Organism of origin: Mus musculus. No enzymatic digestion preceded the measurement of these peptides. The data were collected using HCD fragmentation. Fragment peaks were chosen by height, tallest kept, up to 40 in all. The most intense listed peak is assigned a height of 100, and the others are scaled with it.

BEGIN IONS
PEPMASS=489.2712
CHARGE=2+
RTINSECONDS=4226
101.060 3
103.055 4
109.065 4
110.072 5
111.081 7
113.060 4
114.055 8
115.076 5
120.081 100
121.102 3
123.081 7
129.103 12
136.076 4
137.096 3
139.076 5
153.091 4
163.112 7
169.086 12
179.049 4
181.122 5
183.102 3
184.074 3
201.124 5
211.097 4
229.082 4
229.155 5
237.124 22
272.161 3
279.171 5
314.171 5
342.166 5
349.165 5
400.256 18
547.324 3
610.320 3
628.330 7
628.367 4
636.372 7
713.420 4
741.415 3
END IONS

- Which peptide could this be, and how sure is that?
  (ac)-ADIKTGIFA
Confidence: near certain
Also possible: none close

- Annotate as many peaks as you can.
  {"120.081": "F immonium", "237.124": "y2", "400.256": "internal-IKTG", "114.055": "b1", "628.330": "b6", "636.372": "y6", "314.171": "a3", "342.166": "b3", "713.420": "a7", "229.082": "b2", "272.161": "internal-TGI", "741.415": "b7", "610.320": "b6-H2O"}

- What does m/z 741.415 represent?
  At m/z 741.415 the ion is b7, which denotes the first 7 residues (ADIKTGI), charge 1+.